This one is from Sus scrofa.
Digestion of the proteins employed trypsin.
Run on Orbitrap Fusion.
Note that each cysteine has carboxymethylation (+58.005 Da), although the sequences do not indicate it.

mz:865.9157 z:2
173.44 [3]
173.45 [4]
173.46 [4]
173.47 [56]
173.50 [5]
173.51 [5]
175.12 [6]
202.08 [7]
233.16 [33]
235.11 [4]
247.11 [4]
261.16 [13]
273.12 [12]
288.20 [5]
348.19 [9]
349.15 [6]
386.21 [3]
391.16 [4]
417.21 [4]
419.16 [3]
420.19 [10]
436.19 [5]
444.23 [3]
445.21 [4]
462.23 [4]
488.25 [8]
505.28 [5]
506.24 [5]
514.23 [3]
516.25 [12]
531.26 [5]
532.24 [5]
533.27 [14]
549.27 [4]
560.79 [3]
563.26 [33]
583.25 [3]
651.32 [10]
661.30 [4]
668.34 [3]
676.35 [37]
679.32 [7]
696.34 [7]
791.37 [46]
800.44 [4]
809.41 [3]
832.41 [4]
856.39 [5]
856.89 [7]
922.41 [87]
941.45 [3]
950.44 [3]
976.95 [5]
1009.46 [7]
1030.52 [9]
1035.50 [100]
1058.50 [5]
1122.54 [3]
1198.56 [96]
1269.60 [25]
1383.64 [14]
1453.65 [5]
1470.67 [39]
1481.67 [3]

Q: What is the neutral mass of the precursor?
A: 1729.817 Da. Working: subtract the proton mass 1.00728 from the m/z, then multiply by 2.

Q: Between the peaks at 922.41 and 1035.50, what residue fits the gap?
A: Subtraction gives 113.09, which matches the residue mass of leucine or isoleucine (L/I) (113.08).

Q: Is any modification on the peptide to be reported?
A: Negative.

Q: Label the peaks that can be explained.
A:
- 175.12: y1 +R
- 288.20: y2 +I
- 506.24: y4 +GC
- 563.26: y5 +G
- 676.35: y6 +L
- 791.37: y7 +D
- 922.41: y8 +M
- 1035.50: y9 +L
- 1198.56: y10 +Y
- 1269.60: y11 +A
- 1383.64: y12 +N
- 1470.67: y13 +S
- 261.16: b2 +LF
- 348.19: b3 +S
- 462.23: b4 +N
- 533.27: b5 +A
- 696.34: b6 +Y
- 1453.65: y13-NH3
- 444.23: b4-H2O
- 445.21: b4-NH3
- 516.25: b5-NH3
- 679.32: b6-NH3
- 233.16: a2
- 505.28: a5
- 202.08: internal-SN
- 235.11: internal-FS
- 273.12: internal-SNA
- 349.15: internal-FSN
- 420.19: internal-FSNA
- 436.19: internal-SNAY

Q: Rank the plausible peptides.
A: LFSNAYLMDLGGCIR
Chance of being right: 0.99